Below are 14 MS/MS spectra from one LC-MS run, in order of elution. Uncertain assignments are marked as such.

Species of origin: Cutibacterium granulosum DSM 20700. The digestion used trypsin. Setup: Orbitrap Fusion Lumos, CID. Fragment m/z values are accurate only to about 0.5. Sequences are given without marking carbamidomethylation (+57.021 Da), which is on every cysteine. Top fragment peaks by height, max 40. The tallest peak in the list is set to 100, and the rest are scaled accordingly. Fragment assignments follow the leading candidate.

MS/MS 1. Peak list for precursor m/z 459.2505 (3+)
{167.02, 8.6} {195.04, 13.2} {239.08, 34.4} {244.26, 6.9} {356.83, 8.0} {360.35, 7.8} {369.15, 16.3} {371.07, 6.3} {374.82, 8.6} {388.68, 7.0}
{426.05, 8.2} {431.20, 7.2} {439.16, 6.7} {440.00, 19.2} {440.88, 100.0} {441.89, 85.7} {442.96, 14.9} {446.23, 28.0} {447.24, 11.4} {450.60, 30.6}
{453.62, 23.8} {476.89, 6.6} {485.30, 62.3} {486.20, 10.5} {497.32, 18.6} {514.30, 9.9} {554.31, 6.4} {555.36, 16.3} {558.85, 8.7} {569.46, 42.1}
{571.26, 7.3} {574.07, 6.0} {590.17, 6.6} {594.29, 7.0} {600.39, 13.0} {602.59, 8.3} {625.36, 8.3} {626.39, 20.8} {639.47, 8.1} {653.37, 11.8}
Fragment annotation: {"y4": 485.30, "y5": 600.39, "y6^2": 369.15, "y10^2": 569.46, "b2": 239.08, "b4": 439.16, "b6": 639.47, "b7^2": 388.68, "b8^2": 446.23, "b10^2": 558.85, "y6-H2O^2": 360.35, "precursor-H2O^3": 453.62, "y4 iso1": 486.20}
Proposed peptide: THLSLSHDPQLK, very high, 99%
Precursor error: +3.0 ppm
Observed mass: 1374.730 Da

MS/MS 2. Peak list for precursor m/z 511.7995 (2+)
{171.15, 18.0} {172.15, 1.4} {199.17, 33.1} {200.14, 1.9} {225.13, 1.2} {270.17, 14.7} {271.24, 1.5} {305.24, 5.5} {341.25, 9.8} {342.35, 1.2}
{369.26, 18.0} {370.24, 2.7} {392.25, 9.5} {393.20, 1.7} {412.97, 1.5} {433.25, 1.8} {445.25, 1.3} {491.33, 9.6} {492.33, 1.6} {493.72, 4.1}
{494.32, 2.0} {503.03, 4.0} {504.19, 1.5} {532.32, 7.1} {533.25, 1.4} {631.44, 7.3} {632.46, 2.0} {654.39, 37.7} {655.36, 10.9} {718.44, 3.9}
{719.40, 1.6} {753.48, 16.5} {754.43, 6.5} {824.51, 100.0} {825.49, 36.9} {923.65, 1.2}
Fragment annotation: {"y3": 305.24, "y4": 392.25, "y5": 491.33, "y6": 654.39, "y7": 753.48, "y8": 824.51, "b2": 199.17, "b3": 270.17, "b4": 369.26, "b5": 532.32, "b6": 631.44, "b7": 718.44, "a2": 171.15, "a4": 341.25, "precursor-H2O^2": 503.03, "b4 iso1": 370.24, "y4 iso1": 393.20, "y5 iso1": 492.33, "b5 iso1": 533.25, "b6 iso1": 632.46, "y6 iso1": 655.36, "b7 iso1": 719.40, "y7 iso1": 754.43, "y8 iso1": 825.49}
Proposed peptide: VVAVYVSTGK, very high, 99%
Precursor error: +3.6 ppm
Observed mass: 1021.584 Da

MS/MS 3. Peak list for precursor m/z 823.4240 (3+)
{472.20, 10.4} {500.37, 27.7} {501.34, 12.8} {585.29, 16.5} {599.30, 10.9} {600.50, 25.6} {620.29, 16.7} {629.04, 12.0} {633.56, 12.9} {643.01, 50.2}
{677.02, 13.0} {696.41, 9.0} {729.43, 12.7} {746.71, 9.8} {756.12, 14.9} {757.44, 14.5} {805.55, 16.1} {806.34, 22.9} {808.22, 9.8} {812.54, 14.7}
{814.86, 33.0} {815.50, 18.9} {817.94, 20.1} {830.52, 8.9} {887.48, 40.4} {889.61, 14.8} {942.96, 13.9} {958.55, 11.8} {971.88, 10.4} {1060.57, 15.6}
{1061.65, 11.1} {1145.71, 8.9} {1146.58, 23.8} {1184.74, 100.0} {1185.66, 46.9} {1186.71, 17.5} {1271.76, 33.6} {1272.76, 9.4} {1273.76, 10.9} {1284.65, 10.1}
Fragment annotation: {"y4": 472.20, "y5": 600.50, "y6": 729.43, "y7": 830.52, "y8": 958.55, "y10": 1184.74, "y11": 1271.76, "b10": 1060.57, "b11^2": 599.30, "b12": 1284.65, "b12^2": 643.01, "b14^2": 756.12, "b7-NH3 or y7-H2O": 812.54, "b10 iso1": 1061.65, "y10 iso1": 1185.66, "y11 iso1": 1272.76}
Proposed peptide: VRDLLTMSSGHSPEQTEQLLAR, high, 90%
Precursor error: +0.5 ppm
Observed mass: 2467.250 Da

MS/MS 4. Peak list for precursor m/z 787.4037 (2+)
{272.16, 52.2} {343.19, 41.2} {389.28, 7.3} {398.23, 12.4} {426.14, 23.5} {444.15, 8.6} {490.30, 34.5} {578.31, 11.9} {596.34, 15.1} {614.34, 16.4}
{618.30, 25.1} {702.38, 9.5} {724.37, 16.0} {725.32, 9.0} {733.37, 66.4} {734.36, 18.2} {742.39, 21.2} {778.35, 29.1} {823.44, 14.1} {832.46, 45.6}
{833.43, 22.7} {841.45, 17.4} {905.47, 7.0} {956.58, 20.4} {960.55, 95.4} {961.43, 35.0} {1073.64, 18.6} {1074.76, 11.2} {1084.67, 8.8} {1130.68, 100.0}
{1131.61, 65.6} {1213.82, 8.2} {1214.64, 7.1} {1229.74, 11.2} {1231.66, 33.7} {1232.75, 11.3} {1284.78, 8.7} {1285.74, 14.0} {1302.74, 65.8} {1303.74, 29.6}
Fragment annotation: {"y2": 272.16, "y3": 343.19, "y4": 490.30, "y5": 618.30, "y6": 733.37, "y7": 832.46, "y8": 960.55, "y9": 1073.64, "y10": 1130.68, "y11": 1229.74, "b5": 444.15, "b7": 614.34, "b8": 742.39, "b9": 841.45, "b10": 956.58, "b11": 1084.67, "b12": 1231.66, "b13": 1302.74, "b5-H2O": 426.14, "b7-H2O": 596.34, "b8-H2O": 724.37, "b9-H2O": 823.44, "precursor-H2O^2": 778.35, "b8-H2O iso1": 725.32, "y6 iso1": 734.36, "y7 iso1": 833.43, "y8 iso1": 961.43, "y9 iso1": 1074.76, "y10 iso1": 1131.61, "b12 iso1": 1232.75, "b13 iso1": 1303.74}
Proposed peptide: AGESVGLQVDQFAPR, very high, 99%
Precursor error: +2.0 ppm
Observed mass: 1572.793 Da

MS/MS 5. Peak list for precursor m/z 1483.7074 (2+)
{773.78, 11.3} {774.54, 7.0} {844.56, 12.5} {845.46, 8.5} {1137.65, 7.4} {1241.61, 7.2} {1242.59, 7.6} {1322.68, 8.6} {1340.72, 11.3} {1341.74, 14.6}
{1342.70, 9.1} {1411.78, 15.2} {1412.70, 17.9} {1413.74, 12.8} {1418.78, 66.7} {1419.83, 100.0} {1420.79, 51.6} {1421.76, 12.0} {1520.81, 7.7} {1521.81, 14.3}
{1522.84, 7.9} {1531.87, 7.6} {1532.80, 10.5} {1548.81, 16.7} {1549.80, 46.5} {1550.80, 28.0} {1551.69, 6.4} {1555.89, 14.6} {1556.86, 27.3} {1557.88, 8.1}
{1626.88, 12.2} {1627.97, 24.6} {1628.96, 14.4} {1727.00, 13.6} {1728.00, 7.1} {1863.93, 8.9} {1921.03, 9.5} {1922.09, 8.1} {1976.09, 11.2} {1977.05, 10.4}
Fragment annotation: {"y8": 844.56, "y13": 1418.78, "y14": 1555.89, "y15": 1626.88, "b12": 1241.61, "b13": 1340.72, "b14": 1411.78, "b15": 1548.81, "b13-H2O": 1322.68, "b15-NH3": 1531.87, "b16-H2O": 1627.97, "b19-H2O": 1976.09, "a15": 1520.81, "y8 iso1": 845.46, "b16-H2O iso1": 1628.96, "b19-H2O iso1": 1977.05}
Proposed peptide: SSGFTMYSVSGHVAHPGQYEAPMGVTLR, high, 90%
Precursor error: +5.1 ppm
Observed mass: 2965.400 Da

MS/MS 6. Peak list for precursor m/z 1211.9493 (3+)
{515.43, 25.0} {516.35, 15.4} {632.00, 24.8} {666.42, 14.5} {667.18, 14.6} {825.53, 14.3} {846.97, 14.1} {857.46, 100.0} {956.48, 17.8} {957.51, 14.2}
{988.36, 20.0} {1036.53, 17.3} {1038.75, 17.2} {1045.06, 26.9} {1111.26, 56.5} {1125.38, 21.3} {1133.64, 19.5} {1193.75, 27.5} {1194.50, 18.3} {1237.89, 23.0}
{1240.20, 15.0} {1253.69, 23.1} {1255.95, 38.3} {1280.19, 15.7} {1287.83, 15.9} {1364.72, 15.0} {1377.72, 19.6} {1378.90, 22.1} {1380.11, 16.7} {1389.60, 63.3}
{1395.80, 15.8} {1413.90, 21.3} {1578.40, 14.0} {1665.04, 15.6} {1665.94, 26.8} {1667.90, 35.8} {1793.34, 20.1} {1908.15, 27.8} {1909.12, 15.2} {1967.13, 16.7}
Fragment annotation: {"y8": 857.46, "y9": 956.48, "y17": 1667.90, "y23^2": 1111.26, "b13": 1255.95, "b15": 1413.90, "b21": 1967.13, "b30^2": 1389.60, "b7-NH3": 666.42, "b11-NH3": 1038.75, "b13-H2O": 1237.89, "b15-H2O": 1395.80}
Proposed peptide: LVTANAIVSGETVSAPGGENVPLAGATSNVPETPKGDN, low, 60%
Observed mass: 3632.826 Da

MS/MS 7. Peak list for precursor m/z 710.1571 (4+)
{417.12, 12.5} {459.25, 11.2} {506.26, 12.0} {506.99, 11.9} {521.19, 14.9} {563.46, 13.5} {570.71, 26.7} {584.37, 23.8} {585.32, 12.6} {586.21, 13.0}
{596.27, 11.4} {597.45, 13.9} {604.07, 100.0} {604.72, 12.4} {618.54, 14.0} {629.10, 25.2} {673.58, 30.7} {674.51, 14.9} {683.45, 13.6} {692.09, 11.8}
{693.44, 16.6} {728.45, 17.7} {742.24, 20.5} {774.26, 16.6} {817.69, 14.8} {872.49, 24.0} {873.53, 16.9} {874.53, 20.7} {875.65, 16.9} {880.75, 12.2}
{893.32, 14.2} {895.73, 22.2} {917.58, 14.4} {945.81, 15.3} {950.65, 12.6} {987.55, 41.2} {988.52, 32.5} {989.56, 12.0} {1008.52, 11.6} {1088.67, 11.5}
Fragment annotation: {"y5": 584.37, "y6": 683.45, "y15^2": 774.26, "y18^2": 895.73, "b6-H2O": 596.27, "y16^2 or b17^2": 817.69}
Proposed peptide: QAVEADVHVVGVSSLAAGHLTLVPALRK, high, 90%
Precursor error: +2.5 ppm
Observed mass: 2836.599 Da

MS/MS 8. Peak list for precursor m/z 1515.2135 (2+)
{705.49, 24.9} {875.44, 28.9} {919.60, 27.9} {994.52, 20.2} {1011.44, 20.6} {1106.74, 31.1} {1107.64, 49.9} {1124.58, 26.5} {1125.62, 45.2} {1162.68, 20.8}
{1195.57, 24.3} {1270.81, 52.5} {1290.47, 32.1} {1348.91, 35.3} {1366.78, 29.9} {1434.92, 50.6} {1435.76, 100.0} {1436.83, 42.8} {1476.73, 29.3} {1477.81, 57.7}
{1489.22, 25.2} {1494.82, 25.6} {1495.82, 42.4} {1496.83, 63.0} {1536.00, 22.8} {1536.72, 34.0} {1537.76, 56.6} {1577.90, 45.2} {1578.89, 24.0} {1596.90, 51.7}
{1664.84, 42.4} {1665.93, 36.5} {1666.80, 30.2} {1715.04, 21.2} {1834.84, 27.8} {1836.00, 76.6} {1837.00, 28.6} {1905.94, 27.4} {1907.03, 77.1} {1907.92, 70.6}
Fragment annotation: {"y9": 919.60, "y13": 1434.92, "y15": 1664.84, "y17": 1834.84, "y18": 1905.94, "y25^2": 1348.91, "b9": 1011.44, "b10": 1124.58, "b11": 1195.57, "b14": 1494.82, "y21-H2O^2": 1162.68, "b9-NH3": 994.52, "b14-H2O": 1476.73, "y15 iso1": 1665.93}
Proposed peptide: EGFSAPVWHIAGLETPECEGGTTEEVVK, high, 90%
Precursor error: +0.0 ppm
Observed mass: 3028.412 Da

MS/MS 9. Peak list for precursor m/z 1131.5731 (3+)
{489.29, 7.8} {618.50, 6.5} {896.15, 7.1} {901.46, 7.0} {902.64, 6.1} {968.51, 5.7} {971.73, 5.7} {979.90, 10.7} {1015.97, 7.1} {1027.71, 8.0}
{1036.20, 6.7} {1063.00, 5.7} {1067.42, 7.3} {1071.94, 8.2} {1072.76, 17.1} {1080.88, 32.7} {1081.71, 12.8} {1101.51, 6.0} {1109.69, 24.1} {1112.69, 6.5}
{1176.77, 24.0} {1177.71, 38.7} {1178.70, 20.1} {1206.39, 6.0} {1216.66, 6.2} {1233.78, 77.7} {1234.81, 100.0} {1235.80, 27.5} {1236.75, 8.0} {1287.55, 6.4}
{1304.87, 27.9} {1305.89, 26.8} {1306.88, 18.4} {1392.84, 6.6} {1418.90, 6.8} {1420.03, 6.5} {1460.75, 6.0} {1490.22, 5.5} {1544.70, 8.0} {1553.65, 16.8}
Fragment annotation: {"y5": 489.29, "y11": 1176.77, "y12": 1233.78, "y13": 1304.87, "b22^2": 1080.88, "y12-NH3": 1216.66, "b11-H2O": 1112.69, "b21-H2O^2": 1036.20, "y13 iso1": 1305.89}
Proposed peptide: SVAMTEAQLKAEAEGAESTAIAGPINYTVTVGGR, low, 60%
Observed mass: 3391.697 Da

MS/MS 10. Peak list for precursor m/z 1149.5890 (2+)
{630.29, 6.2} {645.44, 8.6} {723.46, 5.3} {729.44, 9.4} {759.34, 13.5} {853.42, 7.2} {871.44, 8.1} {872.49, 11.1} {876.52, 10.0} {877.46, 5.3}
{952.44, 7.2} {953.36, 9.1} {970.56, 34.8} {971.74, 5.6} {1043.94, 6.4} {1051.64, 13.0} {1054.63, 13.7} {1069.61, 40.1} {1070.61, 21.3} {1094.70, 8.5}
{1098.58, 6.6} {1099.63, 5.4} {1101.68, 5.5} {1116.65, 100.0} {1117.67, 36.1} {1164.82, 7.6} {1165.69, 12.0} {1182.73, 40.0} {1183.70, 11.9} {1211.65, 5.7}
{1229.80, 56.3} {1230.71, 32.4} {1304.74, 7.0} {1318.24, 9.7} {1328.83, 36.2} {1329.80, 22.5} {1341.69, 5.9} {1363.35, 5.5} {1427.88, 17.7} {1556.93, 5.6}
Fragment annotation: {"y7": 645.44, "y8": 759.34, "y9": 872.49, "y11": 1116.65, "y12": 1229.80, "y13": 1328.83, "y14": 1427.88, "b9": 871.44, "b10": 970.56, "b11": 1069.61, "b12": 1182.73, "y11-H2O": 1098.58, "y12-H2O": 1211.65, "b9-H2O": 853.42, "b10-H2O": 952.44, "b10-NH3": 953.36, "b11-H2O": 1051.64, "b12-H2O": 1164.82, "b12-NH3": 1165.69, "b10 iso1": 971.74, "b11 iso1": 1070.61, "y11 iso1": 1117.67, "b12 iso1": 1183.70, "y12 iso1": 1230.71, "y13 iso1": 1329.80}
Proposed peptide: ALQAEDDGAVVLPFLNPAGTDGK, high, 90%
Precursor error: +4.1 ppm
Observed mass: 2297.163 Da

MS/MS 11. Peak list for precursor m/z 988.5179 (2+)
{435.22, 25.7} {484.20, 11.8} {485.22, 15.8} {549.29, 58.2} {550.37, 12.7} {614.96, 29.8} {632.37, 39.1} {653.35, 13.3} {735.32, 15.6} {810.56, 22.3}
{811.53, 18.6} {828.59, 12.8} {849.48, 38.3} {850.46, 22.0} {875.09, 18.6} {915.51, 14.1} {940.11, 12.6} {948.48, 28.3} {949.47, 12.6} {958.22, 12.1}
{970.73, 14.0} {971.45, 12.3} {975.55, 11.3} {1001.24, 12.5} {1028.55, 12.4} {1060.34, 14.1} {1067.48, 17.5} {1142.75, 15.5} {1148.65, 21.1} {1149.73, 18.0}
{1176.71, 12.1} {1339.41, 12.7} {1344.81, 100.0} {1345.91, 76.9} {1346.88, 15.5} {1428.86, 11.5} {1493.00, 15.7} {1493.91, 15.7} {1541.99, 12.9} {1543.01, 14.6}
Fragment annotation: {"y3": 435.22, "y4": 549.29, "y6": 735.32, "y7": 849.48, "y8": 948.48, "y10": 1148.65, "y12": 1344.81, "b5": 485.22, "b6": 632.37, "b8": 828.59, "b9": 915.51, "b10": 1028.55, "b8-H2O": 810.56, "y4 iso1": 550.37, "y7 iso1": 850.46, "y8 iso1": 949.47, "y10 iso1": 1149.73, "y12 iso1": 1345.91}
Proposed peptide: DLAANFPVSLVNSVNPYR, very high, 99%
Precursor error: +2.5 ppm
Observed mass: 1975.021 Da

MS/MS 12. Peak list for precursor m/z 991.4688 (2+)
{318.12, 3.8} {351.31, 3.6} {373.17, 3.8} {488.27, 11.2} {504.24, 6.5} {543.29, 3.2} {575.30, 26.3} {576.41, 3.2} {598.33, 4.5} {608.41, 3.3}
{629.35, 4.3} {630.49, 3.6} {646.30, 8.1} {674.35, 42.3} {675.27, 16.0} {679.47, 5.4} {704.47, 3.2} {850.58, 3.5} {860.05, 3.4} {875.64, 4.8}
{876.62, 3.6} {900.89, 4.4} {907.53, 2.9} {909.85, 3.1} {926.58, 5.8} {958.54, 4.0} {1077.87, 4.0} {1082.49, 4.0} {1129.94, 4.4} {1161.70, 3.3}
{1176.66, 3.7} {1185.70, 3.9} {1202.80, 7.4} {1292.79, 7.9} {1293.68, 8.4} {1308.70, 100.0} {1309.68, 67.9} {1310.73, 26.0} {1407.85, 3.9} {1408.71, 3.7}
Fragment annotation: {"y7": 926.58, "y9": 1082.49, "y11": 1308.70, "y12": 1407.85, "y12^2": 704.47, "b2": 318.12, "b3": 504.24, "b4": 575.30, "b5": 674.35, "a5": 646.30, "b4 iso1": 576.41, "b5 iso1": 675.27, "y11 iso1": 1309.68, "y12 iso1": 1408.71}
Proposed peptide: MWWAVPEGVTDFTTWR, high, 90%
Precursor error: +1.9 ppm
Observed mass: 1980.923 Da

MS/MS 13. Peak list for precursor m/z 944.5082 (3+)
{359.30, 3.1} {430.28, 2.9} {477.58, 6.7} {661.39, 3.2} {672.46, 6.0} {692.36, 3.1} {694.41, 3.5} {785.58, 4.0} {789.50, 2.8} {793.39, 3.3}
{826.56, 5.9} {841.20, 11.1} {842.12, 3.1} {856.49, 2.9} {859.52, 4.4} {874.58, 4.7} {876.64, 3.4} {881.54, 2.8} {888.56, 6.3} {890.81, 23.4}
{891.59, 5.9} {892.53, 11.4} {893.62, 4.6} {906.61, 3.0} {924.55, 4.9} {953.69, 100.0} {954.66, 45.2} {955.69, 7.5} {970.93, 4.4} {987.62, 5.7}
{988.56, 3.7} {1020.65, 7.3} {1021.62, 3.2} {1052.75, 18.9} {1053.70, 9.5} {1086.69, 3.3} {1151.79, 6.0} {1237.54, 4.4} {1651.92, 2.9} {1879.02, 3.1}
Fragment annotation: {"y3": 359.30, "y4": 430.28, "y6": 672.46, "y7": 785.58, "y8": 856.49, "y9": 953.69, "y9^2": 477.58, "y10": 1052.75, "y11": 1151.79, "y17^2": 906.61, "y18^2": 970.93, "b7": 694.41, "b8": 793.39, "b9": 892.53, "b10": 1020.65, "b16^2": 841.20, "b17^2": 890.81, "b18": 1879.02, "b9-H2O": 874.58, "b17-H2O^2": 881.54, "b9 iso1": 893.62, "y9 iso1": 954.66, "b10 iso1": 1021.62, "y10 iso1": 1053.70}
Proposed peptide: EAGAMAYVVKPFDVSDVVPAIEIALAR, high, 90%
Precursor error: +3.1 ppm
Observed mass: 2830.503 Da

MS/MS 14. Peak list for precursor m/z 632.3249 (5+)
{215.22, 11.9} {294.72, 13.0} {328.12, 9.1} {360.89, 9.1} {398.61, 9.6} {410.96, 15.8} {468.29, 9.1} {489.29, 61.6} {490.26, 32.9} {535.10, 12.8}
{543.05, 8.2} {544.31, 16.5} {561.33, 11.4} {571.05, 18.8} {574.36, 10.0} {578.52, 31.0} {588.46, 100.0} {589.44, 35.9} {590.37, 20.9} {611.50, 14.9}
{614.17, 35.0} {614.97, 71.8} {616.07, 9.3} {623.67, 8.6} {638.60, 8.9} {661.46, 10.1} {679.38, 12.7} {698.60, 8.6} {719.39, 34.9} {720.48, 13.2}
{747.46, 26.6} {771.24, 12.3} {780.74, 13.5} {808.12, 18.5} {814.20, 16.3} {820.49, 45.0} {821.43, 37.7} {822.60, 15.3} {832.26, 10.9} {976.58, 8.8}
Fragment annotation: {"y4": 489.29, "y5": 588.46, "y5^2": 294.72, "y6": 719.39, "y7": 820.49, "y7^2": 410.96, "y9": 976.58, "b6": 679.38, "y5 iso1": 589.44, "y6 iso1": 720.48}
Proposed peptide: GIKENHPDVQINLHCHSTTGVTMVTLQK, high, 90%
Precursor error: +2.3 ppm
Observed mass: 3156.588 Da